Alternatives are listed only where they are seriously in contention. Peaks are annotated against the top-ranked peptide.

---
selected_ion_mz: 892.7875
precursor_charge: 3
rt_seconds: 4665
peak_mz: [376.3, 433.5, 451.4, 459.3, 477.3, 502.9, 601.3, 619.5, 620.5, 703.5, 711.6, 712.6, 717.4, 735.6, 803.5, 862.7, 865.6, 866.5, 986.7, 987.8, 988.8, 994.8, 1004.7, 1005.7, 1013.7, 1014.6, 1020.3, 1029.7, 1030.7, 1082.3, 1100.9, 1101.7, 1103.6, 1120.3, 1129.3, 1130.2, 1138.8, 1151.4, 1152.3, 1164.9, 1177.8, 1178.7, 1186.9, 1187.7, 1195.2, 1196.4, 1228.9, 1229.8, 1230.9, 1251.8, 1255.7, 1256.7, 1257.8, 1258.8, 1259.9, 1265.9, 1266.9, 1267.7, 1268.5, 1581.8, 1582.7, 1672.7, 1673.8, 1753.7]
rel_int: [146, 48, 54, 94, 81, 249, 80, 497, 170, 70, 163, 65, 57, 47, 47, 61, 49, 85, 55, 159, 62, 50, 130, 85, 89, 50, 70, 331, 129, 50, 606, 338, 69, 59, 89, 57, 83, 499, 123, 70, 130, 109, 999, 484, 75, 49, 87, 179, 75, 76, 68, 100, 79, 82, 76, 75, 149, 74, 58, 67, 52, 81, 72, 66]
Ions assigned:
ion	m/z
y5	619.5
y8	1004.7
y8^2	502.9
y12^2	711.6
y16^2	987.8
y18^2	1100.9
y19^2	1151.4
b1	376.3
b2	477.3
b4	703.5
b5	866.5
b6	1013.7
b8	1255.7
b12	1672.7
b15^2	1029.7
b17^2	1138.8
b18^2	1195.2
b19^2	1251.8
y5-18	601.3
y6-17	717.4
y8-18	986.7
b2-18	459.3
y5 13C	620.5
y8 13C	1005.7
b6 13C	1014.6
b12 13C	1673.8
Proposed peptides:
1. (itraq8)-ATPEYFLEAC(cam)ADNRDFAILR (0.99)
Calculated monoisotopic mass: 2675.3320 Da
Error: +3.2 ppm
Share of listed intensity explained: 48%
Backbone bonds with an ion: 11 of 19
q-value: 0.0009
Neutral mass: 2675.341 Da
Order not fixed by the main ion series: P3-E4, L7-E8, A9-D12, N13-D15, F16-A17

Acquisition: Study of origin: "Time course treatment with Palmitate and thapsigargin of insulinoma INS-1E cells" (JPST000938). organism=Rattus rattus. Recorded for this sample: material: INS-1E insulinoma cells; strain: INS-1E. Peptides were produced with trypsin as the protease. How were the spectra acquired? On LTQ Orbitrap Velos, using CID. Expect fragment mass errors of up to 0.5 m/z.